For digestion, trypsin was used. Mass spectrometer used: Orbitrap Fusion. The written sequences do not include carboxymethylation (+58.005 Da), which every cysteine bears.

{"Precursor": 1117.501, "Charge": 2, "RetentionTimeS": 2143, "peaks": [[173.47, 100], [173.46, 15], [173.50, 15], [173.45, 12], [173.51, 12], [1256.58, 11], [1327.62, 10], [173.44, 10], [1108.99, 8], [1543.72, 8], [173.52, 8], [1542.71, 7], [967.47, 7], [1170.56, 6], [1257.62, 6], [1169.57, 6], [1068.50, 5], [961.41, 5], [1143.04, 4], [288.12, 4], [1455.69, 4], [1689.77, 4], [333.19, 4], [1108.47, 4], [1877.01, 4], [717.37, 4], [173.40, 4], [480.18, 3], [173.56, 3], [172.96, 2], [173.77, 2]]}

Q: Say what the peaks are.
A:
m/z 288.12: SEA internal
m/z 333.19: y3
m/z 717.37: y6
m/z 961.41: b9-NH3
m/z 967.47: y8
m/z 1068.50: y9
m/z 1108.47: prec-H2O²⁺
m/z 1108.99: prec-NH3²⁺
m/z 1169.57: y10
m/z 1256.58: y11
m/z 1327.62: y12
m/z 1455.69: y13
m/z 1542.71: y14
m/z 1543.72: y14 iso1
m/z 1689.77: y15

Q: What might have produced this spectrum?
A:
* QESEAFSQASTTSYQQQASR (99%)

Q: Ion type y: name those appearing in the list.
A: y3, y6, y8, y9, y10, y11, y12, y13, y14 and y15.